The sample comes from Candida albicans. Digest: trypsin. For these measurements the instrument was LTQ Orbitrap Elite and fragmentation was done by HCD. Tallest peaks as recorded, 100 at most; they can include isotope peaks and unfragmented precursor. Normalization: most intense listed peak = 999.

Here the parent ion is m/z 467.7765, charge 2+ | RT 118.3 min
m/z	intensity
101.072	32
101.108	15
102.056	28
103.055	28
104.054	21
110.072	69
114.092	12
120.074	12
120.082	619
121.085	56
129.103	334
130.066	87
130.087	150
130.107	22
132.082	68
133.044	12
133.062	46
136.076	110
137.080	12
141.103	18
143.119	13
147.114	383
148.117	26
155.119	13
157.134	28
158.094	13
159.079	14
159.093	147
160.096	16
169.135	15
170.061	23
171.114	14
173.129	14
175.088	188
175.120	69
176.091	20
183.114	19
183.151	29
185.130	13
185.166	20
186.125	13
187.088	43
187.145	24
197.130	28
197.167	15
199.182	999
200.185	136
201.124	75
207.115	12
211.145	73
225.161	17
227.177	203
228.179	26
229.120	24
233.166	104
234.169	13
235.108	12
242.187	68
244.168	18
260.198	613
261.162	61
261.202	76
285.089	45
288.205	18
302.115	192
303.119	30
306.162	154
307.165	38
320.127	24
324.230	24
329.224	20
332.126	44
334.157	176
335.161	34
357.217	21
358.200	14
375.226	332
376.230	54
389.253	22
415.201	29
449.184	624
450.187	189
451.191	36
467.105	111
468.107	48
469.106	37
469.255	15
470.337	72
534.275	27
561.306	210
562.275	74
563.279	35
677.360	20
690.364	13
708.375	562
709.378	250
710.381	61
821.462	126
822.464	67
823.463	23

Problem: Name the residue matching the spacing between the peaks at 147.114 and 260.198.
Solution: The match is leucine or isoleucine (L/I): gap 113.084, residue mass 113.084.

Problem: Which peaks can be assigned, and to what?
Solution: imm(K) 101.108, imm(F) 120.082, imm(F) isotope 121.085, y1-H2O 129.103, y1-NH3 130.087, y1-H2O isotope 130.107, y1 147.114, y1 isotope 148.117, imm(W) 159.093, imm(W) isotope 160.096, a2 199.182, a2 isotope 200.185, int(DL-CO) 201.124, b2 227.177, b2 isotope 228.179, int(DL) 229.120, int(IF-CO) 233.166, int(IF-CO) isotope 234.169, y2-H2O 242.187, y2 260.198, int(IF) 261.162, y2 isotope 261.202, int(WD) 302.115, int(WD) isotope 303.119, int(FW-CO) 306.162, int(FW-CO) isotope 307.165, int(FW) 334.157, int(FW) isotope 335.161, y3-H2O 357.217, y3-NH3 358.200, y3 375.226, y3 isotope 376.230, int(WDL) 415.201, int(FWD) 449.184, int(FWD) isotope 450.187, int(FWD) 2nd isotope 451.191, y4 561.306, y5-H2O 690.364, y5 708.375, y5 isotope 709.378, y5 2nd isotope 710.381, y6 821.462, y6 isotope 822.464, y6 2nd isotope 823.463

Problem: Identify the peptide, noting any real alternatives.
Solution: IIFWDLK
Reliability: almost certain
Alternative assignments: none

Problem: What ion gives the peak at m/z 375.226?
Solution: The ion at m/z 375.226 is y3, corresponding to the last 3 residues (DLK), charge 1+.

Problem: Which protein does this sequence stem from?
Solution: Ume1p (UME1, A0A1D8PRH3), residues 369 to 375.

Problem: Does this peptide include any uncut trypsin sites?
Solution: Missed sites: 0.

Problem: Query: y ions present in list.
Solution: y1, y2, y3, y4, y5 and y6.